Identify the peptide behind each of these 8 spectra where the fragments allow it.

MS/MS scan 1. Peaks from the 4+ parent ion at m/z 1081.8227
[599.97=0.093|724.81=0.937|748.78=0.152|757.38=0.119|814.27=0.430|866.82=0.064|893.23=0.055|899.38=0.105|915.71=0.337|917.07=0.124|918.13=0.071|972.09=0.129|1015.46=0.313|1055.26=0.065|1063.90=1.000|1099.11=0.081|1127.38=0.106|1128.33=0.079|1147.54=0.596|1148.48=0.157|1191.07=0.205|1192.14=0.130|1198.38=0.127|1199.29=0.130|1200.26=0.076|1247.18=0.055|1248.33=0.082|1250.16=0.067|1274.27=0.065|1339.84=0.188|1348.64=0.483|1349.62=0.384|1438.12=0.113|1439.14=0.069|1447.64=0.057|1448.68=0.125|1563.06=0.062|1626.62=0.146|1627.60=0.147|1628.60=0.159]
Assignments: 899.38 (y9), 1447.64 (y14), 724.81 (y14^2), 866.82 (y17^2), 915.71 (y18^2), 1191.07 (y24^2), 1348.64 (y27^2), 1127.38 (b8), 1198.38 (b9), 757.38 (b12^2), 1626.62 (b13), 1147.54 (b20^2), 1438.12 (b26^2), 1128.33 (b8 13C), 1627.60 (b13 13C)
Candidates, best first:
1) [TMT6plex]-VEC[Carbamidomethyl]TPTPIAPSMLPAFSPAPPTPPTSPPC[Carbamidomethyl]PPVVLSAAIAR as its M+3 isotope, probable
Monoisotopic mass: 4320.2563 Da
Share of listed intensity explained: 46%
Bonds covered: 10 of 39
Order not shown by the fragments: V1-I8, P10-M12, P14-F16, S17-P20, P21-T22, P24-S26, P27-P31, V32-R40

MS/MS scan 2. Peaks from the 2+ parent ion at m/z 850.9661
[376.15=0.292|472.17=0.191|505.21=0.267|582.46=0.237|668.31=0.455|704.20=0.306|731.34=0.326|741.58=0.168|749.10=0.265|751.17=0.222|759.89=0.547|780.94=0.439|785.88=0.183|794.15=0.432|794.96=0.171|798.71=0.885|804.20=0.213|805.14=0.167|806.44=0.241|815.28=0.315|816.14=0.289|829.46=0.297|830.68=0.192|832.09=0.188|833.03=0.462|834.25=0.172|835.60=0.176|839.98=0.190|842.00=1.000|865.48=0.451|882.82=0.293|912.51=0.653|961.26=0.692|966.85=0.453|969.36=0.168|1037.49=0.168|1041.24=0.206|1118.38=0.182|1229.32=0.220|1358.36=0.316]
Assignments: no ion series assigned
Candidates, best first: no peptide assigned

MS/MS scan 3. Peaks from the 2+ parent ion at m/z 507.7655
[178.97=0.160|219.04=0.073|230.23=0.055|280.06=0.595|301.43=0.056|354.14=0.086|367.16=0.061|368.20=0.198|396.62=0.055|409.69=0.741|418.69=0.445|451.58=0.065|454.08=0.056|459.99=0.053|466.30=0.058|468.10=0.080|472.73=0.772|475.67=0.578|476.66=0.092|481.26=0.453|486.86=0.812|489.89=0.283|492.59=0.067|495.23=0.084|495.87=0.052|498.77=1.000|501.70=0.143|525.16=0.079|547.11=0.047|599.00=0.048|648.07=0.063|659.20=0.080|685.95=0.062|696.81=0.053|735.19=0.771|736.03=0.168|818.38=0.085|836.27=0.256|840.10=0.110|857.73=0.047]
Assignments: 178.97 (y1), 280.06 (y2), 489.89 (y4), 547.11 (y5), 648.07 (y6), 367.16 (b1), 468.10 (b2), 525.16 (b3), 735.19 (b5), 368.20 (b5^2), 836.27 (b6), 418.69 (b6^2), 818.38 (b6-18), 498.77 (precursor-18^2), 736.03 (b5 13C)
Candidates, best first:
1) [TMT6plex]-HTGPITC[Carbamidomethyl], probable
Monoisotopic mass: 1013.5167 Da
Precursor mass error: -0.3 ppm
Share of listed intensity explained: 47%
Bonds covered: 5 of 6
Order not shown by the fragments: P4-I5

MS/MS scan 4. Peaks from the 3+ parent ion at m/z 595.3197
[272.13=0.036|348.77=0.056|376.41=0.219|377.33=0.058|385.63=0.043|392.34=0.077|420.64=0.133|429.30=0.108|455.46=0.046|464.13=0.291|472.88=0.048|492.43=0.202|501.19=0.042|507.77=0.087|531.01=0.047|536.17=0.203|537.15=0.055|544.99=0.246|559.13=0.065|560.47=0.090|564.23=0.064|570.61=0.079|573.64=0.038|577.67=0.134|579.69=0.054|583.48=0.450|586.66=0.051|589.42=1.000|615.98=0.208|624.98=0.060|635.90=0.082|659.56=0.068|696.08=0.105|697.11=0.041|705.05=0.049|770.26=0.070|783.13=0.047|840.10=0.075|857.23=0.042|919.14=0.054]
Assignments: 536.17 (y2), 696.08 (y3), 783.13 (y4), 840.10 (y5), 464.13 (y6^2), 507.77 (y7^2), 770.26 (b6), 385.63 (b6^2), 857.23 (b7), 429.30 (b7^2), 472.88 (b8^2), 501.19 (b9^2), 544.99 (b10^2), 492.43 (b9-18^2), 615.98 (b11-18^2), 376.41 (y1 or b6-18^2), 589.42 (precursor-18^3), 537.15 (y2 13C), 697.11 (y3 13C)
Candidates, best first:
1) [TMT6plex]-GAIVTVSSGSC[Carbamidomethyl]C[Carbamidomethyl]K[TMT6plex], secure
Monoisotopic mass: 1782.9374 Da
Precursor mass error: -0.1 ppm
Share of listed intensity explained: 64%
Bonds covered: 6 of 12
Order not shown by the fragments: G1-V6, C12-K13

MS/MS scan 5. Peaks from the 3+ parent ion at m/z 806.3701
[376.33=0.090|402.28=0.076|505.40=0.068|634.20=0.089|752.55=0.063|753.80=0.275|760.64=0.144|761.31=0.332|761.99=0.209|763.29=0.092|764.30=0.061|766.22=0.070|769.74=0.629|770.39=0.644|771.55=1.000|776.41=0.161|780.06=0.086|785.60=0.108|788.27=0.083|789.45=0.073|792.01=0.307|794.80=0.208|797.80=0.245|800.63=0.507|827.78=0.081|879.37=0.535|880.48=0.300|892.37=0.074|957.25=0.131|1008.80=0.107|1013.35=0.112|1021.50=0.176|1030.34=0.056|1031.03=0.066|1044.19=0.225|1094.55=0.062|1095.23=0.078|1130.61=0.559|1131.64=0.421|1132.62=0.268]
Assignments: no ion series assigned
Candidates, best first: unidentified

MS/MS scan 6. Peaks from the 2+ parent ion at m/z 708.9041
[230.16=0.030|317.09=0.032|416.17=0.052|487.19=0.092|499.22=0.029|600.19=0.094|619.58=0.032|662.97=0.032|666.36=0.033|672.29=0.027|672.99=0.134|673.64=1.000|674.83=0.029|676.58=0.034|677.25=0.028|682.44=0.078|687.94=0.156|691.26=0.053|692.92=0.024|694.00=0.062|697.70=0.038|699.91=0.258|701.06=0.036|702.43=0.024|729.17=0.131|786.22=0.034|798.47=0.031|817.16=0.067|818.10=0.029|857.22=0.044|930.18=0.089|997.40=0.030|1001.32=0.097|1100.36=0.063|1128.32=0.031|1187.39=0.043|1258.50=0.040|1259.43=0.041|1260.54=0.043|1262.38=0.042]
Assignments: 817.16 (y8), 930.18 (y9), 1001.32 (y10), 1100.36 (y11), 317.09 (b1), 416.17 (b2), 487.19 (b3), 600.19 (b4), 729.17 (b5), 786.22 (b6), 857.22 (b7), 1128.32 (b10), 997.40 (b9-18), 699.91 (precursor-18^2), 818.10 (y8 13C)
Candidates, best first:
1) [TMT6plex]-SVAIEGASALNR, secure
Monoisotopic mass: 1415.7935 Da
Precursor mass error: +0.1 ppm
Share of listed intensity explained: 35%
Bonds covered: 8 of 11
Order not shown by the fragments: S8-L10, N11-R12

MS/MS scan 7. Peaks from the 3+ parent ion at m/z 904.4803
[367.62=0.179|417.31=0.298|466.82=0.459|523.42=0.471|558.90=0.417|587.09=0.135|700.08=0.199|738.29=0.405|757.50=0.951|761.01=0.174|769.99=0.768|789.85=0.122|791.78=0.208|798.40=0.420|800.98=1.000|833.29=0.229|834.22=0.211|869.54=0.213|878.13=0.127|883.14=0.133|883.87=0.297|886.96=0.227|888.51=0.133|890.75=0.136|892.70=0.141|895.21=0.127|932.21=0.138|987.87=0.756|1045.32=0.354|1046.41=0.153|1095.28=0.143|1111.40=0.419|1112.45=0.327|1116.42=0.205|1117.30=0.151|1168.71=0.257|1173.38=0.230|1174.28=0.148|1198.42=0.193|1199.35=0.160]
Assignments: 738.29 (y5), 1111.40 (y8), 1198.42 (y9), 769.99 (y12^2), 798.40 (y13^2), 890.75 (y15^2), 367.62 (b3^2), 833.29 (b4), 417.31 (b4^2), 932.21 (b5), 466.82 (b5^2), 1045.32 (b6), 523.42 (b6^2), 1116.42 (b7), 558.90 (b7^2), 1173.38 (b8), 587.09 (b8^2), 700.08 (b10^2), 757.50 (b11^2), 800.98 (b12^2), 987.87 (b15^2), 1095.28 (b18^2), 1168.71 (b19^2), 791.78 (b12-18^2), 1046.41 (b6 13C), 1112.45 (y8 13C), 1117.30 (b7 13C), 1174.28 (b8 13C), 1199.35 (y9 13C)
Candidates, best first:
1) [TMT6plex]-YFH[Carbamidomethyl]VVIAGPQDSPFEGGTFK[TMT6plex], favoured

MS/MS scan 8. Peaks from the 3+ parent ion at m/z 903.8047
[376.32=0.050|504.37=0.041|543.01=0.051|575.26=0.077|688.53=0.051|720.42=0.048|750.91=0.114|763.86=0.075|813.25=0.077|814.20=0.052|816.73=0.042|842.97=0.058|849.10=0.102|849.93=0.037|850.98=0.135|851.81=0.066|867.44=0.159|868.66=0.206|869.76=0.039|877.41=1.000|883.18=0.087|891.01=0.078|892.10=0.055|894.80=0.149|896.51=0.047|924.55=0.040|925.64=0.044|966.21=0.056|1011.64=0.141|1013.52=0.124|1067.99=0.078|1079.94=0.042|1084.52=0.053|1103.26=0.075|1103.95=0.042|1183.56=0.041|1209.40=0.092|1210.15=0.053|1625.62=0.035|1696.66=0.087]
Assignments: 376.32 (y1), 504.37 (y2), 575.26 (y3), 688.53 (y4), 1013.52 (y7), 1084.52 (y8), 1183.56 (y9), 750.91 (y12^2), 1209.40 (b10), 763.86 (b13^2), 1625.62 (b14), 813.25 (b14^2), 1696.66 (b15), 849.10 (b15^2), 1011.64 (b18^2), 1067.99 (b19^2), 1103.95 (b20^2)
Candidates, best first:
1) [TMT6plex]-GDVMSTAC[Carbamidomethyl]GTPGYVAPEVLAQK[TMT6plex], probable
Monoisotopic mass: 2708.3919 Da
Precursor mass error: +0.1 ppm
Share of listed intensity explained: 33%
Bonds covered: 8 of 21
Order not shown by the fragments: G1-T10, P11-Y13, P16-V18

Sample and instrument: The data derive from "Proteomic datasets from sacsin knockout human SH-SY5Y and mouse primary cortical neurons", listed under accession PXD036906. Derived from Mus musculus. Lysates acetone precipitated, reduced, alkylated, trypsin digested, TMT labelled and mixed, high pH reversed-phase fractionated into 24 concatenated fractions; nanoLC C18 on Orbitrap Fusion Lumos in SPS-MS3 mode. Protease for the digest: trypsin. The fragmentation method was CID. Fragment m/z values are accurate only to about 0.5.